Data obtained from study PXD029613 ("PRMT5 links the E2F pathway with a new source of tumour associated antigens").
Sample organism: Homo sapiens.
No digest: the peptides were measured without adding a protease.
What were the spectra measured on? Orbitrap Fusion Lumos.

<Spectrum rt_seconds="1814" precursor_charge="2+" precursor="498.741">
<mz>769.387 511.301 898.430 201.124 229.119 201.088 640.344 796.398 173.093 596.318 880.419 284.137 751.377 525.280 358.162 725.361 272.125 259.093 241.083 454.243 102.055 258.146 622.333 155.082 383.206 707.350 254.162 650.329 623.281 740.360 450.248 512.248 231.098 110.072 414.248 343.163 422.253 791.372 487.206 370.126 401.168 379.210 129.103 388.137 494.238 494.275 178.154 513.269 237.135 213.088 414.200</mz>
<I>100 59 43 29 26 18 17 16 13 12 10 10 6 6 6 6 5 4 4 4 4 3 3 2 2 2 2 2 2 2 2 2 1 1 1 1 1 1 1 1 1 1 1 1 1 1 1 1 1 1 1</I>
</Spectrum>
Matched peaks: y3+ = 284.137; y4+ = 383.206; y5+ = 454.243; y6+ = 525.280; y7+ = 596.318; y8+ = 725.361; y9+ = 796.398; b2+ = 201.088; b3+ = 272.125; b4+ = 401.168; y8-H2O+ = 707.350; a2+ = 173.093; internal-AEAA = 343.163; internal-AAVH = 379.210; imm. E = 102.055; imm. H = 110.072
Putative IDs: {"AEAEAAAVHGA": "99%"}
Mods: none
Elemental formula: C41H65N13O16
Monoisotopic mass: 995.4672 Da
Cleavages seen: 7 of 10
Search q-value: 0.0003
Precursor neutral mass: 995.467 Da
Order not fixed by the main ion series: A1-E2, H9-A11